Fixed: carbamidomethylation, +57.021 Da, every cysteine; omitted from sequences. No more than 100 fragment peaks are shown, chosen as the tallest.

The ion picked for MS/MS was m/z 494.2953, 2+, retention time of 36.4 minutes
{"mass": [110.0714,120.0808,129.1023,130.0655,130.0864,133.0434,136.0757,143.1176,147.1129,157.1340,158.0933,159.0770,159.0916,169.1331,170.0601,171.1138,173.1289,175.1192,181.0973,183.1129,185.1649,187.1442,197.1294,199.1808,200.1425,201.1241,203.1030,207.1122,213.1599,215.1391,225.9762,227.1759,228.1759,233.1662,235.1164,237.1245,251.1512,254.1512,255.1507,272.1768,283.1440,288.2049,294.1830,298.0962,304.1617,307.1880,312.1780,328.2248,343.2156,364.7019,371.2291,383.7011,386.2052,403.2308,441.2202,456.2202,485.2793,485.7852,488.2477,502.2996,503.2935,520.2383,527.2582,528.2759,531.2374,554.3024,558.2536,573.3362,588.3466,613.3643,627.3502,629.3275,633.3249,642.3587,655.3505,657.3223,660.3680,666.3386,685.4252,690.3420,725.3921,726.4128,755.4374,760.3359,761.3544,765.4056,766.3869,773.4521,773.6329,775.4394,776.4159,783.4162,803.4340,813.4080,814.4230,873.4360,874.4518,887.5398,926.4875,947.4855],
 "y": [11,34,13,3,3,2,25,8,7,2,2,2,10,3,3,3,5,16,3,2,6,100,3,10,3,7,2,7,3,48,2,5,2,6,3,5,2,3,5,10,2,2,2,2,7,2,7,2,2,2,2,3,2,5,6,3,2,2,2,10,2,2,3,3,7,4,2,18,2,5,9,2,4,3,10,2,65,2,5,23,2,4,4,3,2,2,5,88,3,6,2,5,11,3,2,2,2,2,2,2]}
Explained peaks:
y1 +R	175.1192
y2 +E	304.1617
y3 +V	403.2308
y4 +V	502.2996
y5 +A	573.3362
y6 +S	660.3680
y7 +L	773.4521
b2 +TL	215.1391
b3 +L	328.2248
y1-NH3	158.0933
y3-NH3	386.2052
y6-H2O	642.3587
y7-H2O	755.4374
b2-H2O	197.1294
a2	187.1442
precursor-NH3++	485.7852
internal AV-CO	143.1176
internal SA	159.0770
internal AV	171.1138
internal LS-CO	173.1289
internal LS-H2O	183.1129
internal LL-CO	199.1808
internal LS	201.1241
internal LL	227.1759
internal LSAV	371.2291
Peptide call: TLLSAVVER [0.99]
Mods: none; Elemental formula: C43H78N12O14; Calculated mass: 986.5760 Da; Precursor error: +0.0 ppm; Share of listed intensity explained: 54%; Cleavages seen: 7 of 8; Neutral mass: 986.576 Da

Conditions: Derived from Scophthalmus maximus. Experimental condition: material: liver lipid droplets; time: 48 hours post-injection; treatment: PBS injection (control). Proteins were proteolysed with trypsin. Fragmentation: HCD; instrument: Q Exactive HF.